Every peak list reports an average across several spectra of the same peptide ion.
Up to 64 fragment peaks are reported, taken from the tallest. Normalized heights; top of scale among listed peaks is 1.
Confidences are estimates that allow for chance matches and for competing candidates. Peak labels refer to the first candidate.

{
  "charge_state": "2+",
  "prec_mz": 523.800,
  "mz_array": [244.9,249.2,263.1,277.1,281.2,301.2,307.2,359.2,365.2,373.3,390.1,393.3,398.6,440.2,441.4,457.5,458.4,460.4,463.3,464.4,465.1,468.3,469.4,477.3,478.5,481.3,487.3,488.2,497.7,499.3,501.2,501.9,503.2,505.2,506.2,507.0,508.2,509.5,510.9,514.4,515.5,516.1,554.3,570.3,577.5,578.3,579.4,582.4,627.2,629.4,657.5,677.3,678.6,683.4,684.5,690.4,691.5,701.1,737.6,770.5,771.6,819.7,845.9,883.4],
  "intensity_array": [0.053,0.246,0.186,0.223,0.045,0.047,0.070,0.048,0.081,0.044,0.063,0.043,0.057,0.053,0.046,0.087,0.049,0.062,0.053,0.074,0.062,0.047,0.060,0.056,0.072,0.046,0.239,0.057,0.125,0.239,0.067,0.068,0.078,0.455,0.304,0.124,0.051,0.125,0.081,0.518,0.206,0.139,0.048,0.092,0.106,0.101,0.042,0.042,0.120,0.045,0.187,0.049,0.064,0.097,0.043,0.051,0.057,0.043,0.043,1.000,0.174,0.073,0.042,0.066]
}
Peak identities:
y3	457.5
y4	570.3
y5	657.5
y6	770.5
b2	277.1
b4	477.3
b6	737.6
a2	249.2
p-H2O^2	514.4
y6 13C	771.6
Sequences that fit:
1) YLLSLFYK - secure
PTMs: none
Molecular formula: C54H79N9O12
From protein: Histone transcription regulator 3 homolog (hip3, P87315)
Taxon: Schizosaccharomyces pombe

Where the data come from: Sample organism: Schizosaccharomyces pombe. MS2 fragmentation method: CID. Fragment tolerance: 0.5 m/z.